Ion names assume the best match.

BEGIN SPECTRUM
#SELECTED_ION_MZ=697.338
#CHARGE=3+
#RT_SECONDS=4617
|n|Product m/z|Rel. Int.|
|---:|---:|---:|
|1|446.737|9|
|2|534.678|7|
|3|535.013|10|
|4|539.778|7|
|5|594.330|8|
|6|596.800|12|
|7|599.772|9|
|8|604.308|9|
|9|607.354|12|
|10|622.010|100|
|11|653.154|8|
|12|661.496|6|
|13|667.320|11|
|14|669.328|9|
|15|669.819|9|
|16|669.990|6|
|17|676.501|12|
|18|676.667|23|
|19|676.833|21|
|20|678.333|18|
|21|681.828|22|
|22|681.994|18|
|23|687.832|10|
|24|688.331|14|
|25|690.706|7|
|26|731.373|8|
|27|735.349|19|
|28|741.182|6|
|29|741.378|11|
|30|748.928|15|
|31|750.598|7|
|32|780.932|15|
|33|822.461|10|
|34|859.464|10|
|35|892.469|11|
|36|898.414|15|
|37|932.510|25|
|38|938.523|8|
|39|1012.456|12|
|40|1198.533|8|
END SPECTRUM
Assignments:
m/z 735.35: y6
m/z 678.33: b11²⁺
m/z 898.41: y7
m/z 1012.46: y8
m/z 596.80: b10²⁺
m/z 892.47: b8
m/z 599.77: y9²⁺
m/z 604.31: y5
m/z 446.74: b8²⁺
m/z 669.33: b11-H2O²⁺
m/z 669.82: b11-NH3²⁺
m/z 1198.53: y9
m/z 539.78: b9²⁺
Candidate sequences:
* NQHLVQTAWNYMNDSLR (0.90)
Chemical formula: C90H136N28O28S; Monoisotopic mass: 2088.9800 Da; Share of listed intensity explained: 27%; Cleavages seen: 5 of 16; Measured neutral mass: 2088.992 Da; Order taken from the database: N1-A8, N13-R17

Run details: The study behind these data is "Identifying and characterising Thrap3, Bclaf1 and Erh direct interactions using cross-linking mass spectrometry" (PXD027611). Sampled organism(s): Mus musculus. Proteins were digested with trypsin. Acquisition: CID on Orbitrap Fusion Lumos.